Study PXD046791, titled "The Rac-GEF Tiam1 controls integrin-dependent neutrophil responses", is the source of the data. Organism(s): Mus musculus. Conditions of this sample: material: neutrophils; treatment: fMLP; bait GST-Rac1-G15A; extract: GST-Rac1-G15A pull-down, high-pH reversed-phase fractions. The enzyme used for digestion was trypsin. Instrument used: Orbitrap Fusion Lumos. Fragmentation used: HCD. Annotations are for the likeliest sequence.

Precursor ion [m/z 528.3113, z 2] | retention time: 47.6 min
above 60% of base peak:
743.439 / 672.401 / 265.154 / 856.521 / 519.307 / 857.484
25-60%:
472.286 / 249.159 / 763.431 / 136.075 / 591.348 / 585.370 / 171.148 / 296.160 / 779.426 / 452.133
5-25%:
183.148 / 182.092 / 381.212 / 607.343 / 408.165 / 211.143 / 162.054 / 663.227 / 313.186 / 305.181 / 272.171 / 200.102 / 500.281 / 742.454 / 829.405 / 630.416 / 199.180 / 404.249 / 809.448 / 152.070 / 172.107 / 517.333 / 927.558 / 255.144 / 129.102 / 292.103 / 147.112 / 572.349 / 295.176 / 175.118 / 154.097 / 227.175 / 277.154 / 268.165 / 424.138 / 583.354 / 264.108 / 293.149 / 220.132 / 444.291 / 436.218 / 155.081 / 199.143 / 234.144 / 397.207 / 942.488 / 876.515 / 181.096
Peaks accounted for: y1 175.118, y2 272.171, y4 472.286, y5 585.370, y6 672.401, y7 743.439, y8 856.521, y9 927.558, b2 200.102, b3 313.186, y2-NH3 255.144, b2-H2O 182.092, b3-H2O 295.176, b3-NH3 296.160, a2 172.107, p-H2O++ 519.307
Likeliest peptide: QALASISLPR - confident
PTMs: none | Formula: C46H82N14O14 | Calculated mass: 1054.6135 Da | Error: -5.2 ppm | Bond coverage: 8 of 9 | Taxon: Mus musculus | Precursor neutral mass: 1054.608 Da | Order taken from the database: S7-L8